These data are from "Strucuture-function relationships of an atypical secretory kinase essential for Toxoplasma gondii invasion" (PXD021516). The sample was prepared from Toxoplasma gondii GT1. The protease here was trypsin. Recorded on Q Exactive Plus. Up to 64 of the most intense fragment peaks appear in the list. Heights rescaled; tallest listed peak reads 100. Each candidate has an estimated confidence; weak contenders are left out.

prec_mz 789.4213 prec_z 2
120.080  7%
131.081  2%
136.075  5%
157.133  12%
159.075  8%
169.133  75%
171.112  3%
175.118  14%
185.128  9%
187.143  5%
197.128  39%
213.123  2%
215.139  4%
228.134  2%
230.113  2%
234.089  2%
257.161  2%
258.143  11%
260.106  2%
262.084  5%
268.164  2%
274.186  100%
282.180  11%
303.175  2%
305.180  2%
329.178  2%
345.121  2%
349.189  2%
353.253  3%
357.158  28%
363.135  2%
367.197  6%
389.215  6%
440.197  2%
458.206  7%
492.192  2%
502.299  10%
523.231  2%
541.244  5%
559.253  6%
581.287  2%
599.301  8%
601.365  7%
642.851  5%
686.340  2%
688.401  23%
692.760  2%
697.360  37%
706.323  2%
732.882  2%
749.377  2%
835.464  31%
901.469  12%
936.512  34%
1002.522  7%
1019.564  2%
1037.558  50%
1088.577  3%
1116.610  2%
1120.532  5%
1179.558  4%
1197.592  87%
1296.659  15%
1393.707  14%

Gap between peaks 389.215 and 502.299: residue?
Delta = 113.084; match: leucine or isoleucine (L/I) (residue mass 113.084).

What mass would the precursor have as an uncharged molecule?
1576.828 Da, found by subtracting 1.00728 from the m/z and multiplying the difference by 2.

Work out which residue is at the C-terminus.
Arginine (R).

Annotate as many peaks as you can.
y1 (175.12); y2 (274.19); y3 (389.22); y4 (502.30); y5 (601.37); y6 (688.40); y7 (835.46); y8 (936.51); y9 (1037.56); y10 (1197.59); y10 2+ (599.30); y11 (1296.66); y12 (1393.71); y12 2+ (697.36); y13 2+ (732.88); b2 (185.13); b3 (282.18); y2-NH3 (257.16); a2 (157.13); int(PV-CO) (169.13); int(PV) (197.13); int(C[+57.0215]T-CO) (234.09); int(VC[+57.0215]) (260.11); int(C[+57.0215]T) (262.08); int(APV) (268.16); int(C[+57.0215]TT-H2O) (345.12); int(PVC[+57.0215]) (357.16); int(C[+57.0215]TT) (363.14); int(PVC[+57.0215]T) (458.21); int(PVC[+57.0215]TT) (559.25); int(PVC[+57.0215]TTF) (706.32); F immonium (120.08)

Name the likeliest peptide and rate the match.
LAPVC[+57.0215]TTFSVLDVR
ID confidence: confident, 99%
Alternatives: n/a

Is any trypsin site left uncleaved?
No missed sites.